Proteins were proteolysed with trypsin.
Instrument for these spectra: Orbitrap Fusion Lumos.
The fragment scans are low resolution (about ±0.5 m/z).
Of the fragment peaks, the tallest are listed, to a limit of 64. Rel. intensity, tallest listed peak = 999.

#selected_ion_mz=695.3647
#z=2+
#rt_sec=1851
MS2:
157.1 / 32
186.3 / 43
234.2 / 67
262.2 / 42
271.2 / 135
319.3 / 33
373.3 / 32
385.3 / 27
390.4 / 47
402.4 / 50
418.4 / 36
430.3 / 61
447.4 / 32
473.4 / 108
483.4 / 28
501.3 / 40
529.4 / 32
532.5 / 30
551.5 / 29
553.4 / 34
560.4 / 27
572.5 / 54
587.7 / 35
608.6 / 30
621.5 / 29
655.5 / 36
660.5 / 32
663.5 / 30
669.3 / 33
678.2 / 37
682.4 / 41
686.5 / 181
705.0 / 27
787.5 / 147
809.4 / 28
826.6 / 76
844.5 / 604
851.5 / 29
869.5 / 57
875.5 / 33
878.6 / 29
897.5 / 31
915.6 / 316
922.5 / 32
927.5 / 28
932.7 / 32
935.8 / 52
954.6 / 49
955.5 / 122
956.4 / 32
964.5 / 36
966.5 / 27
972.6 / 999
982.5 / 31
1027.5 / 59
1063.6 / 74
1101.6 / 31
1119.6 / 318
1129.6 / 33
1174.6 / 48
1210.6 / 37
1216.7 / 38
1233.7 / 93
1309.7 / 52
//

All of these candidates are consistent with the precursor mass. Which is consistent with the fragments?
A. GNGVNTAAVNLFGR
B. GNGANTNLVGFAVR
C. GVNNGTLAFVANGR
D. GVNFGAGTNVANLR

Chosen: D (GVNFGAGTNVANLR).

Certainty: 99%
Fragment assignments: 271.2 (b3) | 390.4 (a4) | 402.4 (y3) | 418.4 (b4) | 447.4 (a5) | 473.4 (y4) | 529.4 (b6-NH3) | 560.4 (y11²⁺) | 572.5 (y5) | 787.5 (y7) | 826.6 (y8-H2O) | 844.5 (y8) | 897.5 (y9-H2O) | 915.6 (y9) | 954.6 (y10-H2O) | 955.5 (y10-NH3) | 956.4 (y10-NH3 iso1) | 972.6 (y10) | 1101.6 (y11-H2O) | 1119.6 (y11) | 1216.7 (y12-NH3) | 1233.7 (y12)